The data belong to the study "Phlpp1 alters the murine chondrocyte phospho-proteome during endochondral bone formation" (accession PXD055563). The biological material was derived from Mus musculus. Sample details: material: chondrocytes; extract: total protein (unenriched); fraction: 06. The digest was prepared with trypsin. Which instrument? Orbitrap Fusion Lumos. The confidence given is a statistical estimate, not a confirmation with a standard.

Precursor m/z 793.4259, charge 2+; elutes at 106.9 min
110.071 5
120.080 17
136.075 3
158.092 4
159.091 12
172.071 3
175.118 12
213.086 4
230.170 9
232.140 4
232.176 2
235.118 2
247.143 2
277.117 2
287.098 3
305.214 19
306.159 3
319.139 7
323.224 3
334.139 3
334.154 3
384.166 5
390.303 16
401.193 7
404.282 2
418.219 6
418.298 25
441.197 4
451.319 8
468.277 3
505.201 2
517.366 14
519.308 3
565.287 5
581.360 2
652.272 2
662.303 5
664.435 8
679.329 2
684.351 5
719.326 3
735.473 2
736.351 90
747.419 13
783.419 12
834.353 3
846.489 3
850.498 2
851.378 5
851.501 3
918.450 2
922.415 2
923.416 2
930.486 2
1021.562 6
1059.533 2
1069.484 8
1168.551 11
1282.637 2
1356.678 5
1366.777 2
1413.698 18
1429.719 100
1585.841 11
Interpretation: [TMTpro]-IVFADGNFWGR
Conf.: firm
Next best: none found
Mods: a TMTpro tag on the N-terminus
Elemental formula: C69[13C]7H109N17[15N]2O18
Theoretical neutral mass: 1584.8374 Da
Mass error: -0.1 ppm
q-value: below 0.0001
Protein's organism: Mus musculus
Neutral mass: 1584.837 Da
Assigned peaks:
m/z 120.080: immonium F
m/z 158.092: y1-NH3
m/z 159.091: immonium W
m/z 172.071: int. GN
m/z 175.118: y1
m/z 232.140: y2
m/z 247.143: int. VF
m/z 287.098: int. DGN
m/z 305.214: whole tag
m/z 306.159: int. FW-CO
m/z 319.139: int. GNF
m/z 334.139: int. FAD
m/z 334.154: int. FW
m/z 390.303: a1
m/z 401.193: y3-NH3
m/z 418.219: y3
m/z 418.298: b1
m/z 517.366: b2
m/z 565.287: y4
m/z 662.303: y5-NH3
m/z 664.435: b3
m/z 679.329: y5
m/z 719.326: y6-NH3
m/z 735.473: b4
m/z 736.351: y6
m/z 834.353: y7-NH3
m/z 850.498: b5
m/z 851.378: y7
m/z 851.501: b5 iso1
m/z 922.415: y8
m/z 923.416: y8 iso1
m/z 1021.562: b7
m/z 1069.484: y9
m/z 1168.551: y10
m/z 1585.841: prec
Apparently also in the isolation window: [TMTpro]-YSEVFEAINITNNEK[TMTpro], charge 3, m/z 793.76; its peaks: y1 451.319, b3 684.351, b4 783.419, b5 930.486, b6 1059.533